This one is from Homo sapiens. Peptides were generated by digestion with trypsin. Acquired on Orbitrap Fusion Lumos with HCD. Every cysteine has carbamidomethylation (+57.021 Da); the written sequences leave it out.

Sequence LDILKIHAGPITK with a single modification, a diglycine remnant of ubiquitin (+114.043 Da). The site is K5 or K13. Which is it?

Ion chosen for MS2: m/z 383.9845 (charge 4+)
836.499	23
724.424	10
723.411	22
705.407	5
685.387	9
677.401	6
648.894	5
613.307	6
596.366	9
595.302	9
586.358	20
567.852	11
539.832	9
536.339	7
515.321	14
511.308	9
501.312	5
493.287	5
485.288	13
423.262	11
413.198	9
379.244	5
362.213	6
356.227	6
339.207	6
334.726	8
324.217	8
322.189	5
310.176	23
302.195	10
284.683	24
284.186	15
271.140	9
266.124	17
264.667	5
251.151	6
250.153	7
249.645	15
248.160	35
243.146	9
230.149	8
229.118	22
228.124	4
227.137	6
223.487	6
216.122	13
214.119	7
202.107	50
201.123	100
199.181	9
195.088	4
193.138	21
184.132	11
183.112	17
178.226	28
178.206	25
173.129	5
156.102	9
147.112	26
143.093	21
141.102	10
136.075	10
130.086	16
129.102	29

The modification is located at K5, i.e. LDILK(+114.04)IHAGPITK. Evidence: y1 at 147.112, y2 at 248.160 and y8 at 836.499. Fits K5. Does not fit K13.

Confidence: firm, 99%
Labelled peaks: {"y1": 147.112, "y2": 248.160, "y5": 515.321, "y6": 586.358, "y7": 723.411, "y7++": 362.213, "y8": 836.499, "y9++": 539.832, "y10++": 596.366, "b2": 229.118, "y1-H2O": 129.102, "y1-NH3": 130.086, "y2-H2O": 230.149, "y5-NH3++": 249.645, "y7-H2O": 705.407, "b12-NH3++": 685.387, "a2": 201.123, "int(HAG)": 266.124, "int(IHA)": 322.189, "int(K(+114.04)IH)": 493.287}